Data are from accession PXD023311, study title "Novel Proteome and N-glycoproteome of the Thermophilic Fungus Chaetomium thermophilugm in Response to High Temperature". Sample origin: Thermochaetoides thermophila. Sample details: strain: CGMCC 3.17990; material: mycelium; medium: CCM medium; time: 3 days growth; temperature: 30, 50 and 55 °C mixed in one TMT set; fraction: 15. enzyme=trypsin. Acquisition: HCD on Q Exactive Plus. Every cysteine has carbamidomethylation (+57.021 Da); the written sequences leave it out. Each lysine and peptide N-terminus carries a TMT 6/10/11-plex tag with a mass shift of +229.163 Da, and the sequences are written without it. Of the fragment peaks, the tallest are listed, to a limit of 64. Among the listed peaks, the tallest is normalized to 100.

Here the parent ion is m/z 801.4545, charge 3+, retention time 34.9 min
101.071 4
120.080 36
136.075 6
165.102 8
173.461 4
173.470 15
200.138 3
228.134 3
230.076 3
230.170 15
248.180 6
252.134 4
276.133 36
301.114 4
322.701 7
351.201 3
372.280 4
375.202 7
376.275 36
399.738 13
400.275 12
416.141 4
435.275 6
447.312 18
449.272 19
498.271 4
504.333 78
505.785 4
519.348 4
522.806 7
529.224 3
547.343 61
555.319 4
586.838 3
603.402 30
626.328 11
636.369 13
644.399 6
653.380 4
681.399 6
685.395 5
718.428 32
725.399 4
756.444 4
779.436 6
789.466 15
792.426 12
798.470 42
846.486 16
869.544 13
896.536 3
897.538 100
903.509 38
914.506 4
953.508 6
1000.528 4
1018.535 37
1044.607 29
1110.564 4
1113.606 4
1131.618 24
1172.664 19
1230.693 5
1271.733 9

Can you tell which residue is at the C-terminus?
That is lysine (K).

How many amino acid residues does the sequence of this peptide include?
20 residues in total.

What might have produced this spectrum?
GIFPPGVFQVLN(+0.98)GGADVGAK
Reliability: near certain

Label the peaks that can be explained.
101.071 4 imm. Q
120.080 36 imm. F
136.075 6 ?
165.102 8 ?
173.461 4 ?
173.470 15 ?
200.138 3 int(QV-CO)
228.134 3 int(QV)
230.076 3 int(N(+0.98)GG)
230.170 15 cleaved tag
248.180 6 ?
252.134 4 int(PPG)
276.133 36 int(FQ)
301.114 4 int(N(+0.98)GGA)
322.701 7 ?
351.201 3 y5-NH3^2+
372.280 4 a2
375.202 7 int(VFQ)
376.275 36 y1
399.738 13 ?
400.275 12 b2
416.141 4 ?
435.275 6 ?
447.312 18 y2
449.272 19 ?
498.271 4 int(PPGVF)
504.333 78 y3
505.785 4 ?
519.348 4 a3
522.806 7 ?
529.224 3 ?
547.343 61 b3
555.319 4 ?
586.838 3 ?
603.402 30 y4
626.328 11 int(PPGVFQ)
636.369 13 ?
644.399 6 b4
653.380 4 ?
681.399 6 ?
685.395 5 ?
718.428 32 y5
725.399 4 ?
756.444 4 ?
779.436 6 ?
789.466 15 y6
792.426 12 ?
798.470 42 b6
846.486 16 y7
869.544 13 a7
896.536 3 ?
897.538 100 b7
903.509 38 y8
914.506 4 ?
953.508 6 ?
1000.528 4 y9-H2O
1018.535 37 y9
1044.607 29 b8
1110.564 4 ?
1113.606 4 y10-H2O
1131.618 24 y10
1172.664 19 b9
1230.693 5 y11
1271.733 9 b10

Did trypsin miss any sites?
None were missed.

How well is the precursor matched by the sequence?
The m/z should be 801.4543 in theory, so the error is +0.2 ppm.